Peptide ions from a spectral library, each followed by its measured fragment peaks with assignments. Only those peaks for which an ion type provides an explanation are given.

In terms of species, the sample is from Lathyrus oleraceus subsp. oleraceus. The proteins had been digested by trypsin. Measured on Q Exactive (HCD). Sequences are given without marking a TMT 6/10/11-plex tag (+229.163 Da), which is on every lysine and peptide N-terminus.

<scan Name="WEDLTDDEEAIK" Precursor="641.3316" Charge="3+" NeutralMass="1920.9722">
<peakList>
  <pt mz="173.092" intensity="2" ion="internal EA-CO"/>
  <pt mz="183.076" intensity="2" ion="internal EA-H2O"/>
  <pt mz="189.087" intensity="2" ion="internal TD-CO"/>
  <pt mz="199.071" intensity="2" ion="internal TD-H2O"/>
  <pt mz="201.087" intensity="2" ion="internal EA"/>
  <pt mz="203.066" intensity="4" ion="internal DD-CO"/>
  <pt mz="217.082" intensity="16" ion="internal TD"/>
  <pt mz="227.066" intensity="2" ion="internal ED-H2O"/>
  <pt mz="230.170" intensity="39" ion="cleaved tag"/>
  <pt mz="231.061" intensity="8" ion="internal DD"/>
  <pt mz="241.082" intensity="8" ion="internal EE-H2O"/>
  <pt mz="245.077" intensity="12" ion="internal ED"/>
  <pt mz="259.092" intensity="5" ion="internal EE"/>
  <pt mz="314.098" intensity="3" ion="internal TDD-H2O"/>
  <pt mz="332.108" intensity="10" ion="internal TDD"/>
  <pt mz="342.093" intensity="2" ion="internal DDE-H2O"/>
  <pt mz="359.249" intensity="3" ion="y1-NH3"/>
  <pt mz="360.103" intensity="3" ion="internal DDE"/>
  <pt mz="374.118" intensity="2" ion="internal DEE"/>
  <pt mz="376.275" intensity="100" ion="y1"/>
  <pt mz="388.255" intensity="5" ion="a1"/>
  <pt mz="416.250" intensity="11" ion="b1"/>
  <pt mz="489.360" intensity="49" ion="y2"/>
  <pt mz="517.297" intensity="3" ion="a2"/>
  <pt mz="545.292" intensity="15" ion="b2"/>
  <pt mz="560.397" intensity="33" ion="y3"/>
  <pt mz="660.318" intensity="96" ion="b3"/>
  <pt mz="671.428" intensity="4" ion="y4-H2O"/>
  <pt mz="689.440" intensity="10" ion="y4"/>
  <pt mz="745.408" intensity="4" ion="a4"/>
  <pt mz="773.403" intensity="28" ion="b4"/>
  <pt mz="800.471" intensity="2" ion="y5-H2O"/>
  <pt mz="818.484" intensity="3" ion="y5"/>
  <pt mz="846.454" intensity="2" ion="a5"/>
  <pt mz="856.441" intensity="3" ion="b5-H2O"/>
  <pt mz="874.450" intensity="7" ion="b5"/>
  <pt mz="989.478" intensity="11" ion="b6"/>
  <pt mz="1086.494" intensity="2" ion="b7-H2O"/>
  <pt mz="1104.505" intensity="18" ion="b7"/>
  <pt mz="1233.548" intensity="4" ion="b8"/>
</peakList>
</scan>
Chance of being right: 0.99

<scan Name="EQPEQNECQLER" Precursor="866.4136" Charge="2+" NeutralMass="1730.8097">
<peakList>
  <pt mz="112.087" intensity="6" ion="imm R-NH3"/>
  <pt mz="158.092" intensity="11" ion="y1-NH3"/>
  <pt mz="175.119" intensity="65" ion="y1"/>
  <pt mz="209.092" intensity="5" ion="internal PE-H2O"/>
  <pt mz="226.082" intensity="7" ion="internal NE-H2O"/>
  <pt mz="226.119" intensity="14" ion="internal QP"/>
  <pt mz="227.102" intensity="12" ion="internal PE"/>
  <pt mz="230.170" intensity="97" ion="cleaved tag"/>
  <pt mz="232.075" intensity="9" ion="internal CQ"/>
  <pt mz="244.093" intensity="7" ion="internal NE"/>
  <pt mz="287.135" intensity="5" ion="y2-NH3"/>
  <pt mz="304.161" intensity="5" ion="y2"/>
  <pt mz="331.218" intensity="55" ion="a1"/>
  <pt mz="337.150" intensity="8" ion="internal QPE-H2O"/>
  <pt mz="347.101" intensity="6" ion="internal NEC"/>
  <pt mz="355.160" intensity="11" ion="internal QPE"/>
  <pt mz="359.212" intensity="100" ion="b1"/>
  <pt mz="417.245" intensity="5" ion="y3"/>
  <pt mz="459.277" intensity="29" ion="a2"/>
  <pt mz="475.160" intensity="6" ion="internal QNEC"/>
  <pt mz="487.271" intensity="87" ion="b2"/>
  <pt mz="545.305" intensity="7" ion="y4"/>
  <pt mz="584.323" intensity="4" ion="b3"/>
  <pt mz="598.247" intensity="8" ion="internal PEQNE"/>
  <pt mz="648.314" intensity="21" ion="y5"/>
  <pt mz="685.373" intensity="6" ion="a4"/>
  <pt mz="713.367" intensity="19" ion="b4"/>
  <pt mz="841.426" intensity="11" ion="b5"/>
  <pt mz="891.399" intensity="9" ion="y7"/>
  <pt mz="955.476" intensity="6" ion="b6"/>
  <pt mz="1001.441" intensity="4" ion="y8-H2O"/>
  <pt mz="1019.457" intensity="7" ion="y8"/>
  <pt mz="1245.561" intensity="24" ion="y10"/>
  <pt mz="1356.586" intensity="7" ion="y11-NH3"/>
</peakList>
</scan>
Chance of being right: 0.99

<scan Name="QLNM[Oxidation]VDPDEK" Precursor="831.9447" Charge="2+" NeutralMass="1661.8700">
<peakList>
  <pt mz="213.087" intensity="4" ion="internal DP"/>
  <pt mz="230.170" intensity="100" ion="cleaved tag"/>
  <pt mz="330.234" intensity="29" ion="a1"/>
  <pt mz="358.229" intensity="73" ion="b1"/>
  <pt mz="376.276" intensity="29" ion="y1"/>
  <pt mz="443.319" intensity="10" ion="a2"/>
  <pt mz="471.313" intensity="27" ion="b2"/>
  <pt mz="487.308" intensity="5" ion="y2-H2O"/>
  <pt mz="505.318" intensity="54" ion="y2"/>
  <pt mz="557.360" intensity="15" ion="a3"/>
  <pt mz="585.356" intensity="33" ion="b3"/>
  <pt mz="602.336" intensity="2" ion="y3-H2O"/>
  <pt mz="603.319" intensity="2" ion="y3-NH3"/>
  <pt mz="620.345" intensity="7" ion="y3"/>
  <pt mz="668.393" intensity="16" ion="b4-CH4SO"/>
  <pt mz="699.390" intensity="3" ion="y4-H2O"/>
  <pt mz="717.398" intensity="100" ion="y4"/>
  <pt mz="767.462" intensity="4" ion="b5-CH4SO"/>
  <pt mz="799.943" intensity="12" ion="p-CH4SO^2+"/>
  <pt mz="882.488" intensity="41" ion="b6-CH4SO"/>
  <pt mz="931.485" intensity="3" ion="y6"/>
  <pt mz="1014.534" intensity="2" ion="y7-CH4SO"/>
  <pt mz="1094.568" intensity="5" ion="b8-CH4SO"/>
  <pt mz="1128.573" intensity="3" ion="y8-CH4SO"/>
</peakList>
</scan>
Chance of being right: 0.99

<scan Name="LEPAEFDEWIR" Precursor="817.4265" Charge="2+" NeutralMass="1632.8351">
<peakList>
  <pt mz="112.087" intensity="4" ion="imm R-NH3"/>
  <pt mz="120.081" intensity="16" ion="imm F"/>
  <pt mz="141.102" intensity="4" ion="internal PA-CO"/>
  <pt mz="158.092" intensity="9" ion="y1-NH3"/>
  <pt mz="159.092" intensity="40" ion="imm W"/>
  <pt mz="169.097" intensity="7" ion="internal PA"/>
  <pt mz="175.119" intensity="43" ion="y1"/>
  <pt mz="201.087" intensity="7" ion="internal AE"/>
  <pt mz="230.170" intensity="100" ion="cleaved tag"/>
  <pt mz="245.077" intensity="5" ion="internal DE"/>
  <pt mz="263.102" intensity="6" ion="internal FD"/>
  <pt mz="271.176" intensity="9" ion="y2-NH3"/>
  <pt mz="288.134" intensity="3" ion="internal EW-CO"/>
  <pt mz="288.203" intensity="6" ion="y2"/>
  <pt mz="298.118" intensity="3" ion="internal EW-H2O"/>
  <pt mz="298.140" intensity="13" ion="internal EPA"/>
  <pt mz="315.259" intensity="28" ion="a1"/>
  <pt mz="316.129" intensity="5" ion="internal EW"/>
  <pt mz="343.254" intensity="39" ion="b1"/>
  <pt mz="392.144" intensity="6" ion="internal EFD"/>
  <pt mz="444.302" intensity="18" ion="a2"/>
  <pt mz="445.209" intensity="4" ion="internal PAEF"/>
  <pt mz="457.256" intensity="4" ion="y3-NH3"/>
  <pt mz="472.297" intensity="36" ion="b2"/>
  <pt mz="474.282" intensity="18" ion="y3"/>
  <pt mz="560.236" intensity="10" ion="internal PAEFD"/>
  <pt mz="603.325" intensity="36" ion="y4"/>
  <pt mz="640.386" intensity="8" ion="b4"/>
  <pt mz="689.278" intensity="4" ion="internal PAEFDE"/>
  <pt mz="741.435" intensity="5" ion="a5"/>
  <pt mz="769.429" intensity="14" ion="b5"/>
  <pt mz="865.420" intensity="8" ion="y6"/>
  <pt mz="1031.525" intensity="13" ion="b7"/>
  <pt mz="1160.570" intensity="9" ion="b8"/>
  <pt mz="1162.555" intensity="23" ion="y9"/>
</peakList>
</scan>
Chance of being right: 0.99

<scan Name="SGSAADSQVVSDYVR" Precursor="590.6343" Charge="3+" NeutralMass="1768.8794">
<peakList>
  <pt mz="112.087" intensity="3" ion="imm R-NH3"/>
  <pt mz="136.076" intensity="34" ion="imm Y"/>
  <pt mz="158.092" intensity="9" ion="y1-NH3"/>
  <pt mz="171.149" intensity="10" ion="internal VV-CO"/>
  <pt mz="175.071" intensity="8" ion="internal DS-CO"/>
  <pt mz="175.119" intensity="48" ion="y1"/>
  <pt mz="185.056" intensity="10" ion="internal DS-H2O"/>
  <pt mz="187.071" intensity="11" ion="internal AD"/>
  <pt mz="198.087" intensity="5" ion="internal SQ-H2O"/>
  <pt mz="199.144" intensity="5" ion="internal VV"/>
  <pt mz="203.066" intensity="10" ion="internal DS"/>
  <pt mz="216.098" intensity="16" ion="internal SQ"/>
  <pt mz="230.170" intensity="23" ion="cleaved tag"/>
  <pt mz="235.144" intensity="14" ion="internal YV-CO"/>
  <pt mz="251.103" intensity="7" ion="internal DY-CO"/>
  <pt mz="257.161" intensity="14" ion="y2-NH3"/>
  <pt mz="263.139" intensity="6" ion="internal YV"/>
  <pt mz="274.187" intensity="6" ion="y2"/>
  <pt mz="279.097" intensity="6" ion="internal DY"/>
  <pt mz="284.124" intensity="8" ion="internal VSD-H2O"/>
  <pt mz="302.134" intensity="14" ion="internal VSD"/>
  <pt mz="317.202" intensity="9" ion="b1"/>
  <pt mz="366.129" intensity="16" ion="internal SDY"/>
  <pt mz="374.223" intensity="6" ion="b2"/>
  <pt mz="420.224" intensity="8" ion="y3-NH3"/>
  <pt mz="433.260" intensity="11" ion="a3"/>
  <pt mz="437.251" intensity="56" ion="y3"/>
  <pt mz="443.245" intensity="10" ion="b3-H2O"/>
  <pt mz="461.255" intensity="43" ion="b3"/>
  <pt mz="465.198" intensity="8" ion="internal VSDY"/>
  <pt mz="504.298" intensity="26" ion="a4"/>
  <pt mz="514.282" intensity="8" ion="b4-H2O"/>
  <pt mz="532.293" intensity="100" ion="b4"/>
  <pt mz="552.278" intensity="9" ion="y4"/>
  <pt mz="575.334" intensity="10" ion="a5"/>
  <pt mz="603.330" intensity="52" ion="b5"/>
  <pt mz="639.309" intensity="42" ion="y5"/>
  <pt mz="718.356" intensity="79" ion="b6"/>
  <pt mz="738.378" intensity="52" ion="y6"/>
  <pt mz="777.394" intensity="3" ion="a7"/>
  <pt mz="787.379" intensity="10" ion="b7-H2O"/>
  <pt mz="805.389" intensity="12" ion="b7"/>
  <pt mz="837.446" intensity="20" ion="y7"/>
  <pt mz="905.455" intensity="5" ion="a8"/>
  <pt mz="915.434" intensity="4" ion="b8-H2O"/>
  <pt mz="933.447" intensity="15" ion="b8"/>
  <pt mz="948.479" intensity="5" ion="y8-NH3"/>
</peakList>
</scan>
Chance of being right: 0.99